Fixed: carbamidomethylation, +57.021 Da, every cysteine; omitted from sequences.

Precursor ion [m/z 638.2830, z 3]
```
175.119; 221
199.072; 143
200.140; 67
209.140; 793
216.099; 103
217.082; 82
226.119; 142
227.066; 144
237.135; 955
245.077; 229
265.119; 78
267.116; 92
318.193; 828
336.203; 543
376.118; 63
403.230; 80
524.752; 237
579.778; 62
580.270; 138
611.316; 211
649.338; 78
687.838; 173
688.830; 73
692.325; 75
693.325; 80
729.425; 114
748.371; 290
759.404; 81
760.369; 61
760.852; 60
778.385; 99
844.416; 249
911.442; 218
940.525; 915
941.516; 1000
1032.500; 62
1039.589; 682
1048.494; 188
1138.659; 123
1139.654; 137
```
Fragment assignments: 175.12 = y1; 217.08 = a2; 227.07 = b2-H2O; 245.08 = b2; 376.12 = b3; 524.75 = y8++; 579.78 = y9-H2O++; 580.27 = y9-NH3++; 611.32 = y5; 687.84 = y11++; 748.37 = y6; 760.37 = y12-H2O++; 760.85 = y12-NH3++; 911.44 = y7; 1048.49 = y8
Best match: EDMYTPQHYHSYVSR (confident)
Modified residues: none
Calculated monoisotopic mass: 1911.8210 Da
Matched intensity: 24%
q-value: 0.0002
Neutral mass: 1911.827 Da
Order taken from the database: E1-D2, T5-Q7, S11-S14
Apparently also in the isolation window: HVVPNEVVVQR/2 at m/z 638.36, with 237.14 = b2; 336.20 = b3; 729.43 = y6; 940.53 = y8; 1039.59 = y9; 1138.66 = y10

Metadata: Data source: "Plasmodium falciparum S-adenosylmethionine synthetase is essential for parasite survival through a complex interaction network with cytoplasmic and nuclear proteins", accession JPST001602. The sample: organism: Plasmodium falciparum; strain: NF54; extract: streptavidin pull-down of biotinylated proteins; method: nanoLC-MS/MS Orbitrap Exploris 480 DDA positive mode. Enzymatic digestion was performed using trypsin. Fragment ions were generated by HCD.